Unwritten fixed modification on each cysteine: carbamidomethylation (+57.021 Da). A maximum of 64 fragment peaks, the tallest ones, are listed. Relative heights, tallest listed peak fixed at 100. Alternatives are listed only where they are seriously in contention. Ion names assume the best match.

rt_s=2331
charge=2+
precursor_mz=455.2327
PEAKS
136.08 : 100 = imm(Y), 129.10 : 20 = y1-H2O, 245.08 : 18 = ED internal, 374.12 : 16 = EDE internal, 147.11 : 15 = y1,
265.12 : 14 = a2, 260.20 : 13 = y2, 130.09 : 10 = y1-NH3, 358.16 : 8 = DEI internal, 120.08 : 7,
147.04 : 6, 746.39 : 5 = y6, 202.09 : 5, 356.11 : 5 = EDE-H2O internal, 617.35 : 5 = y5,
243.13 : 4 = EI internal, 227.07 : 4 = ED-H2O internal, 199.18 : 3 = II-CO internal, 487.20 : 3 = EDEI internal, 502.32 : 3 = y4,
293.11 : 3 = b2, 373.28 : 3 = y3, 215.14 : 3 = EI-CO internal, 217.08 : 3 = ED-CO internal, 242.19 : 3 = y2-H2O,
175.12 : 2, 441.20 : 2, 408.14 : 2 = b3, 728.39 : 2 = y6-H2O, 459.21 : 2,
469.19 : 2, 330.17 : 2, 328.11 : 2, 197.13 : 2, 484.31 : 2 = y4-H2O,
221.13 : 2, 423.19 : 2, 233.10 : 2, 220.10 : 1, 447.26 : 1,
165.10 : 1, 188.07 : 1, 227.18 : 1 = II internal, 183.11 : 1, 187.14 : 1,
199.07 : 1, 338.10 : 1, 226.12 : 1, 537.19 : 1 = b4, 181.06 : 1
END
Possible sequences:
  YEDEIIK: 99%
Mods: none; Calculated mass: 908.4491 Da; Explained intensity: 84%; Backbone bonds with an ion: 6 of 6; Protein match: Large ribosomal subunit protein uL6 (rplF, Q73PL7); Stretches of unproven order: none

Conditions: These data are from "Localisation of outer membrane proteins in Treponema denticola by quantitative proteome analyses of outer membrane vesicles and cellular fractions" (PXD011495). Species sampled: Treponema denticola ATCC 35405. Sample details: strain: ATCC 35405. Proteins were digested with trypsin. Instrument: Q Exactive; fragmentation: HCD.